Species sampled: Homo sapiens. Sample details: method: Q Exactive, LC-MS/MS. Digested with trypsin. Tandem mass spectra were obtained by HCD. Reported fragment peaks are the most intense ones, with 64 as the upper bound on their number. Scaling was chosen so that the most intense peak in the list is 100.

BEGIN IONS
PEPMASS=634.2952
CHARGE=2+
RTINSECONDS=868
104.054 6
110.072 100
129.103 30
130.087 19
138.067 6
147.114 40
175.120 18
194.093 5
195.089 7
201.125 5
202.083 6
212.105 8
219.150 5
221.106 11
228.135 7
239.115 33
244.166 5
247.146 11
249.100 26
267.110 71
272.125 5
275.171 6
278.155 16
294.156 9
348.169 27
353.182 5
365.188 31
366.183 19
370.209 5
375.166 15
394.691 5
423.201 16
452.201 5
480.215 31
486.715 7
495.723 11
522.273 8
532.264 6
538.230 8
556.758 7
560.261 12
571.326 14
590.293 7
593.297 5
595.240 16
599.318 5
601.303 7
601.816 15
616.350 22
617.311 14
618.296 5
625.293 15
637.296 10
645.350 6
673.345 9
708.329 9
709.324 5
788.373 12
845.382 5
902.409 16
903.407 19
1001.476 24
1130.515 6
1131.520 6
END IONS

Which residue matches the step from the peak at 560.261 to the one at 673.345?
The gap amounts to 113.084; the matching residue is leucine or isoleucine (L/I) at residue mass 113.084.

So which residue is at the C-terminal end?
Lysine, K.

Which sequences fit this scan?
HEVGHIDN(deam)SMK
Match probability: 99%
Other possibilities: none found

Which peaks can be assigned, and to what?
imm M at 104.05; imm H at 110.07; y1-H2O at 129.10; y1-NH3 at 130.09; y1 at 147.11; int GH at 195.09; a2 at 239.12; b2-H2O at 249.10; b2 at 267.11; y2 at 278.16; int VGH at 294.16; b3-H2O at 348.17; y3 at 365.19; b3 at 366.18; b7++ at 394.69; b4 at 423.20; b8++ at 452.20; y4 at 480.22; b9-H2O++ at 486.72; b9++ at 495.72; a5 at 532.26; y10-H2O++ at 556.76; b5 at 560.26; y5 at 595.24; precursor-H2O++ at 625.29; a6 at 645.35; b6 at 673.35; y6 at 708.33; b7 at 788.37; y7 at 845.38; y8 at 902.41; b8 at 903.41; y9 at 1001.48; y10 at 1130.52; y10 M+1 at 1131.52

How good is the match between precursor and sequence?
Calc. m/z 634.2904, error +7.5 ppm.

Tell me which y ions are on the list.
y1, y2, y3, y4, y5, y6, y7, y8, y9 and y10.

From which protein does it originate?
Endoplasmic reticulum-Golgi intermediate compartment protein 1 (ERGIC1, Q969X5), residues 96 to 106.